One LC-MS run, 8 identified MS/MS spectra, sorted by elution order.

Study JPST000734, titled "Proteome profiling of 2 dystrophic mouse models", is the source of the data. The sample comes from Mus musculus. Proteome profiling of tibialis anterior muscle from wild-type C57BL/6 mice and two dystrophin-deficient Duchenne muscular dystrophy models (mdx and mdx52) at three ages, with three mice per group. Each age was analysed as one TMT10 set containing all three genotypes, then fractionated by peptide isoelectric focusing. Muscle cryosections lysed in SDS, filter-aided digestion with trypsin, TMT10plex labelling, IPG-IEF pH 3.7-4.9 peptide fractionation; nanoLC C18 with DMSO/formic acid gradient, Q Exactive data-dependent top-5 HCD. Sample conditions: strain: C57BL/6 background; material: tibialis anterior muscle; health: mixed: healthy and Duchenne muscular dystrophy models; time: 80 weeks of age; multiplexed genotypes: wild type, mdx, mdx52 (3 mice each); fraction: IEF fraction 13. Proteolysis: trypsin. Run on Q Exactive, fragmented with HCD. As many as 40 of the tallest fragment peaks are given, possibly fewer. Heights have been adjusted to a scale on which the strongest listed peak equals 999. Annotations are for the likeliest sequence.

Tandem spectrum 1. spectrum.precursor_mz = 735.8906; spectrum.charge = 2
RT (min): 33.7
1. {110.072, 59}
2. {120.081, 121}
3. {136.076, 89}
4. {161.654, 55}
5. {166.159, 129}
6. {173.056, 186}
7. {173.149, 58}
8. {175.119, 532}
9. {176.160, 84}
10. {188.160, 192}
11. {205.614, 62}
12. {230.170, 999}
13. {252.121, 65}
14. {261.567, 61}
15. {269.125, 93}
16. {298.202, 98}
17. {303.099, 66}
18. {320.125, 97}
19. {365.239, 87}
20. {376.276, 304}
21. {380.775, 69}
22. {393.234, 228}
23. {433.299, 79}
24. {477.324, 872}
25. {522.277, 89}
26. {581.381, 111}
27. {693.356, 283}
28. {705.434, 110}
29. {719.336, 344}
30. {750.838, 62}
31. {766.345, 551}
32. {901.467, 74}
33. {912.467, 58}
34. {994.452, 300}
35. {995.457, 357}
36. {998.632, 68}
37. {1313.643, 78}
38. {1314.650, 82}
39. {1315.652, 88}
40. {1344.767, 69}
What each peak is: y1 +K[TMT6plex] (376.28), y2 +T (477.32), y4 +LD (705.43), b1 +[TMT6plex]-Y (393.23), b2 +E (522.28), b4 +ED (766.35), b6 +LD (994.45), a1 (365.24), imm Y (136.08), intact tag (230.17), b6 M+1 (995.46)
Possible peptides:
#1 [TMT6plex]-YEEDLDTK[TMT6plex] (very likely, 95%)
Theoretical neutral mass: 1469.7655 Da | Protein match: rRNA methyltransferase 3, mitochondrial (Mrm3, Q5ND52) | Order taken from the database: E3-D4, L5-D6

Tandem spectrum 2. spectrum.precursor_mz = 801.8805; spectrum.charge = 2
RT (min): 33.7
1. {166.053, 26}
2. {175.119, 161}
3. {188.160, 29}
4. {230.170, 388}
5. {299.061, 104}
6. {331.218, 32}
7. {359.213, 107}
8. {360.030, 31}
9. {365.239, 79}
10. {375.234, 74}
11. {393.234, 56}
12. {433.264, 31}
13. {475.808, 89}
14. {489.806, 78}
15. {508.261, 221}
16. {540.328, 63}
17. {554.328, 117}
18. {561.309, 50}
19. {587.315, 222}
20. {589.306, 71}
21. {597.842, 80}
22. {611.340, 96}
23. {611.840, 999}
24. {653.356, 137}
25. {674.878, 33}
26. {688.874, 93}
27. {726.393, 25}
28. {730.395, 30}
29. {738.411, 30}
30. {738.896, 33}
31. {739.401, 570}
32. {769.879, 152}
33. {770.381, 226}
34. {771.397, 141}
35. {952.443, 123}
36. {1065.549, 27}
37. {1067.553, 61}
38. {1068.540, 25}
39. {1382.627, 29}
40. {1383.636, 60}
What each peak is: y1 +R (175.12), y3 +SL (375.23), b1 +[TMT6plex]-E (359.21), b3 +TE (589.31), b6 +TFD (952.44), y5-CH4SO (587.32), a1 (331.22), a3 (561.31), parent-CH4SO^2 (769.88), intact tag (230.17), parent-CH4SO^2 M+1 (770.38)
Possible peptides:
#1 [TMT6plex]-ETETFDM[Oxidation]ESLR (very likely, 90%)
Theoretical neutral mass: 1601.7446 Da | Protein match: Serine/threonine-protein kinase TAO3 (Taok3, Q8BYC6) | Order taken from the database: T2-E3, T4-D6, M7-E8, S9-L10

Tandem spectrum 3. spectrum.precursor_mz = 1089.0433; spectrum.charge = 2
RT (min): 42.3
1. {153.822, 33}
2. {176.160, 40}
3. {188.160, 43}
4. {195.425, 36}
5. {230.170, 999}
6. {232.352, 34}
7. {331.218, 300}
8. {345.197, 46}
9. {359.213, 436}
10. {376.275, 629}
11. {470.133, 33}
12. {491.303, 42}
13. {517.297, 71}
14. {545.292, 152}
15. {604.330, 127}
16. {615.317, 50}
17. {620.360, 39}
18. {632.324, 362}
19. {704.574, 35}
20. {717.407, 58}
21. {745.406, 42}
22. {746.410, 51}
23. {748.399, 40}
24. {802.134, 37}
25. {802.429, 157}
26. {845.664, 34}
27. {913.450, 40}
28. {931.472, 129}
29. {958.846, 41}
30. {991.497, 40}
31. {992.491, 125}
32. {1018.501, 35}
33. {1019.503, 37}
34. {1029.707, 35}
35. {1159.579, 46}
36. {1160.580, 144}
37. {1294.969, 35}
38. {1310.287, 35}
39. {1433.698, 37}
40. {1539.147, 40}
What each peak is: y1 +K[TMT6plex] (376.28), y2 +D (491.30), y4 +EQ (748.40), y7 +GGE (991.50), y9 +PA (1159.58), b1 +[TMT6plex]-E (359.21), b2 +W (545.29), b3 +S (632.32), b4 +L (745.41), b5 +G (802.43), b6 +E (931.47), b7 +S (1018.50), a1 (331.22), a2 (517.30), a3 (604.33), intact tag (230.17), b7 M+1 (1019.50)
Possible peptides:
#1 [TMT6plex]-EWSLGESPAGGEEQDK[TMT6plex] (near certain, 99%)
Theoretical neutral mass: 2176.0690 Da | Protein match: Myosin-binding protein C, slow-type (Mybpc1, A0A571BEN1) | Order taken from the database: P8-A9, G10-E12, E13-Q14

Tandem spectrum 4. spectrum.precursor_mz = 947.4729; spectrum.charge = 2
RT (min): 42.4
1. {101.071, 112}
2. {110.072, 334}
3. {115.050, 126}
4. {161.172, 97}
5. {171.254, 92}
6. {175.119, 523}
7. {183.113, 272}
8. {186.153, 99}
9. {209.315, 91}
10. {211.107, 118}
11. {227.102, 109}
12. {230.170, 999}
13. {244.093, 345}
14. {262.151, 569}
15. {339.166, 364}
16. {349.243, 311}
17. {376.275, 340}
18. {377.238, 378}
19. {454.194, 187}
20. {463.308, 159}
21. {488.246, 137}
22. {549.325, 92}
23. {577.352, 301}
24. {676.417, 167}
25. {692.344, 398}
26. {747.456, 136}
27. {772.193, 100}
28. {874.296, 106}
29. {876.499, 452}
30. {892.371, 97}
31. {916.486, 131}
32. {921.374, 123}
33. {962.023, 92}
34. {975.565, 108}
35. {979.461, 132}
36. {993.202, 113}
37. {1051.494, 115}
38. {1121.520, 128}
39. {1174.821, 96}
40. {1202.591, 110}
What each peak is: y1 +R (175.12), y2 +S (262.15), y4 +PE (488.25), y12 (1202.59), b1 +[TMT6plex]-F (377.24), b4 +AED (692.34), b7 +SAE (979.46), b9 +AA (1121.52), a1 (349.24), a3 (549.33), intact tag (230.17)
Possible peptides:
#1 [TMT6plex]-FAEDSAEAAVSVPESR (very likely, 90%)
Theoretical neutral mass: 1892.9319 Da | Order taken from the database: A2-D4, S5-E7, V10-V12, P13-E14

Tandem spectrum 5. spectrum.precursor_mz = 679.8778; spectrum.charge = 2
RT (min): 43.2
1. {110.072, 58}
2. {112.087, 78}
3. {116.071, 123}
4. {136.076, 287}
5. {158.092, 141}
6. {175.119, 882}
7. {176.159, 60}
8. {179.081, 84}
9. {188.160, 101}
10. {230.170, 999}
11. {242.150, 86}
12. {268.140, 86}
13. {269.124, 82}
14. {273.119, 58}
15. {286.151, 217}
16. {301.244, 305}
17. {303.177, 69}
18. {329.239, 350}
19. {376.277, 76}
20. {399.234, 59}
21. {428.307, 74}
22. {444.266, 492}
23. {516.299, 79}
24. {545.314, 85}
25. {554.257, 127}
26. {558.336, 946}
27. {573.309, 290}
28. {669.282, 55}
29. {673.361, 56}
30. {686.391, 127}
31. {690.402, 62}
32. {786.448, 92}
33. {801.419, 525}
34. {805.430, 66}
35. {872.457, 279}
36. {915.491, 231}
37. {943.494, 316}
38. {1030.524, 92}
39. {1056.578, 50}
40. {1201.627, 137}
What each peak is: y1 +R (175.12), y2 +Q (303.18), y5 +AAI (558.34), y6 +D (673.36), y7 +I (786.45), y8 +E (915.49), y9 +D (1030.52), b1 +[TMT6plex]-V (329.24), b2 +D (444.27), b3 +E (573.31), b4 +I (686.39), b5 +D (801.42), b6 +A (872.46), b7 +A (943.49), b8 +I (1056.58), y1-NH3 (158.09), y2-NH3 (286.15), y3-NH3 (399.23), a1 (301.24), a3 (545.31), internal IQ (242.15), imm R-NH3 (112.09), intact tag (230.17)
Possible peptides:
#1 [TMT6plex]-VDEIDAAIQR (near certain, 99%)
Theoretical neutral mass: 1357.7404 Da | Protein match: Microtubule-actin cross-linking factor 1, isoforms 6/7 (Macf1, Q69ZZ9) | Order taken from the database: none
Likely also present: [TMT6plex]-VVFDDTYDR (2+, m/z 679.84): b2 (428.31), y4 (554.26), y5 (669.28), b4 (690.40), b5 (805.43)

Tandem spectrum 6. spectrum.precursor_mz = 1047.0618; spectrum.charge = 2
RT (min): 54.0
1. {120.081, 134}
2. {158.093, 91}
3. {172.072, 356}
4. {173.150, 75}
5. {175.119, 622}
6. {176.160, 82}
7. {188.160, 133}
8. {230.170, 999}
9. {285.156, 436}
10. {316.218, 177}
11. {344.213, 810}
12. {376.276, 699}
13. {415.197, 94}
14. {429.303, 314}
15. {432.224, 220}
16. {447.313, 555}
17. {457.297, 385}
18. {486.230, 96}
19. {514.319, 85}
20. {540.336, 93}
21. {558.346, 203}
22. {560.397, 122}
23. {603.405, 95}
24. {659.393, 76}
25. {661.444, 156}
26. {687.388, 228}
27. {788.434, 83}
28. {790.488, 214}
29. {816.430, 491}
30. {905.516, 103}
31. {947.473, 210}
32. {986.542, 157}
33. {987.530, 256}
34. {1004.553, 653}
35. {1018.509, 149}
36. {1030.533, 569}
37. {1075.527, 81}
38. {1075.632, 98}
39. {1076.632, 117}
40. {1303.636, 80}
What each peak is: y1 +K[TMT6plex] (376.28), y2 +A (447.31), y3 +I (560.40), y4 +T (661.44), y5 +E (790.49), y6 +D (905.52), b1 +[TMT6plex]-N (344.21), b2 +L (457.30), b3 +T (558.35), b4 +E (687.39), b5 +E (816.43), b6 +M (947.47), b7 +A (1018.51), b8 +G (1075.53), b10 +LD (1303.64), b3-H2O (540.34), a1 (316.22), a2 (429.30), a4 (659.39), a5 (788.43), intact tag (230.17)
Possible peptides:
#1 [TMT6plex]-NLTEEMAGLDETIAK[TMT6plex] (near certain, 99%)
Theoretical neutral mass: 2092.1128 Da | Order taken from the database: none

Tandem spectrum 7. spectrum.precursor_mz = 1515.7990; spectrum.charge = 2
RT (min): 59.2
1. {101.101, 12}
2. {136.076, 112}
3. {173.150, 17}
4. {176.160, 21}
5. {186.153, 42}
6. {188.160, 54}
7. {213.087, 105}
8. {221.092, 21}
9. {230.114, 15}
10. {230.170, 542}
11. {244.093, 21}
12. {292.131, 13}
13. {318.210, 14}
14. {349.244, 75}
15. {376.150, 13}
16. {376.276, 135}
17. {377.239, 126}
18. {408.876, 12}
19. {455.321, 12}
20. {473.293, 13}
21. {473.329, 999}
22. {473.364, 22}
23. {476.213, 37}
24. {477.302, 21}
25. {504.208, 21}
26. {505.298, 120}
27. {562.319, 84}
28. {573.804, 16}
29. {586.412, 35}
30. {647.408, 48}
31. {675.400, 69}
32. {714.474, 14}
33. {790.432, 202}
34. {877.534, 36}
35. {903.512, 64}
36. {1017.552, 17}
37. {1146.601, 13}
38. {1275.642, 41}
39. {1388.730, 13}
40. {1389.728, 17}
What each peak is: y1 +K[TMT6plex] (376.28), y2 +P (473.33), y3 +I (586.41), y5 +GA (714.47), y6 +Y (877.53), b1 +[TMT6plex]-F (377.24), b2 +Q (505.30), b3 +G (562.32), b4 +L (675.40), b5 +D (790.43), b6 +L (903.51), b7 +N (1017.55), b8 +E (1146.60), b9 +E (1275.64), b10 +L (1388.73), y2-H2O (455.32), a1 (349.24), a2 (477.30), a4 (647.41), internal PD (213.09), internal GY (221.09), internal NE (244.09), internal YGA (292.13), internal YPD (376.15), internal PDYGA (504.21), imm Y (136.08), intact tag (230.17), b10 M+1 (1389.73)
Possible peptides:
#1 [TMT6plex]-FQGLDLNEELYLGGYPDYGAIPK[TMT6plex] (near certain, 99%)
Theoretical neutral mass: 3029.5792 Da | Protein match: Basement membrane-specific heparan sulfate proteoglycan core protein (Hspg2, Q05793) | Order taken from the database: Y11-D17, G19-A20

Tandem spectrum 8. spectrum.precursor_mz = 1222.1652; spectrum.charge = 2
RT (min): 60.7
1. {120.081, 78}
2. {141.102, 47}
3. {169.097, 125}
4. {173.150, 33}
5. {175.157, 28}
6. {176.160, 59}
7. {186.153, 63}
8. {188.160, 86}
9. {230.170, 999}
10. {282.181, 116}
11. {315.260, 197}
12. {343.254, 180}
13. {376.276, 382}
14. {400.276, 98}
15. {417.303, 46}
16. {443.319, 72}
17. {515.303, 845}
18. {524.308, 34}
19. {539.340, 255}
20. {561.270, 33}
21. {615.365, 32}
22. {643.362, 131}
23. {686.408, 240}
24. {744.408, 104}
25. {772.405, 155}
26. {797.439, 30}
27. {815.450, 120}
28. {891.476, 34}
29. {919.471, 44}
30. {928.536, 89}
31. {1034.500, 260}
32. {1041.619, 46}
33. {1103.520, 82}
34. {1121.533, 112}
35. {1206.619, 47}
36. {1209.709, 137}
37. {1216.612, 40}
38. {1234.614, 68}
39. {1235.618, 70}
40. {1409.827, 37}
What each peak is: y1 +K[TMT6plex] (376.28), y2 +Y (539.34), y3 +F (686.41), y4 +E (815.45), y5 +L (928.54), y6 +L (1041.62), y8 +PA (1209.71), y10 +SL (1409.83), b1 +[TMT6plex]-I (343.25), b2 +G (400.28), b3 +D (515.30), b4 +Q (643.36), b5 +E (772.41), b6 +F (919.47), b7 +D (1034.50), b8 +S (1121.53), b9 +L (1234.61), y4-H2O (797.44), b8-H2O (1103.52), b9-H2O (1216.61), a1 (315.26), a4 (615.37), a5 (744.41), a6 (891.48), a9 (1206.62), internal PA-CO (141.10), internal PA (169.10), internal LPA (282.18), internal PALLE (524.31), imm F (120.08), intact tag (230.17), b9 M+1 (1235.62)
Possible peptides:
#1 [TMT6plex]-IGDQEFDSLPALLEFYK[TMT6plex] (near certain, 99%)
Theoretical neutral mass: 2442.3088 Da | Protein match: Adapter molecule crk (Crk, Q64010) | Order taken from the database: P10-A11